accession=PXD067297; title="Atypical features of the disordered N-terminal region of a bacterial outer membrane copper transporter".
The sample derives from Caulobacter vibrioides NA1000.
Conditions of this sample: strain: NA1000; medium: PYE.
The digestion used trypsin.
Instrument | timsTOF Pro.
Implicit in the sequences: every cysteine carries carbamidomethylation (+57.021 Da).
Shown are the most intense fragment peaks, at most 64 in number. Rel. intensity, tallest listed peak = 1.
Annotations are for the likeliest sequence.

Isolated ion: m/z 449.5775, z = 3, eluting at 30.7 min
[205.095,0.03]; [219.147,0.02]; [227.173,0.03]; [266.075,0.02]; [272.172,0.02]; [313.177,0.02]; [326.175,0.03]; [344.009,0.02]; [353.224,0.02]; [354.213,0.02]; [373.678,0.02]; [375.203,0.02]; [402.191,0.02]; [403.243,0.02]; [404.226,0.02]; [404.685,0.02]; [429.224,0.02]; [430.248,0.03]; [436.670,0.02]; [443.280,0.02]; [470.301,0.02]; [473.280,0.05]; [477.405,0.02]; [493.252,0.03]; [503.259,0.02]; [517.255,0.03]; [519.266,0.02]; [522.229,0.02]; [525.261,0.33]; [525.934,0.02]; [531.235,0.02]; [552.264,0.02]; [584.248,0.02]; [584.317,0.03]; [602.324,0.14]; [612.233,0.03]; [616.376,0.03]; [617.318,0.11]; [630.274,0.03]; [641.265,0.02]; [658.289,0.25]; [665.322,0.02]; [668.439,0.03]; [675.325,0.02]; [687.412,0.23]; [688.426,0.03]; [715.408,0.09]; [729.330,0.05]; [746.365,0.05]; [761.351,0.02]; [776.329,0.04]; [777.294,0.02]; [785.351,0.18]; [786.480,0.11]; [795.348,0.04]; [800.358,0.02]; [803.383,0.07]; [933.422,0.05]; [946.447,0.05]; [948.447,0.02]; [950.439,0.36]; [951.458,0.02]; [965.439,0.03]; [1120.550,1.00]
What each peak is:
- 1120.550: y11+
- 950.439: y9+
- 525.261: y10++
- 658.289: y6-NH3+
- 785.351: y8-H2O+
- 617.318: y12++
- 803.383: y8+
- 933.422: y9-NH3+
- 729.330: y7-NH3+
- 746.365: y7+
- 227.173: b2+
- 375.203: internal-AVFG
- 402.191: y8++
- 552.264: y11-NH3++
- 429.224: y3-NH3+
- 675.325: y6+
- 373.678: y7++
Best candidate: LIAVFGAGGDRDR (secure, 99%)
Mods: none
Calculated mass: 1345.7102 Da
Mass error: +0.3 ppm
Cleavages seen: 7 of 12
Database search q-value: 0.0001
Source protein: UDP-N-acetylmuramoyl-L-alanyl-D-glutamate--2,6-diaminopimelate ligase (murE, Q9A595)
Protein positions: 373-385
Taxon: Caulobacter vibrioides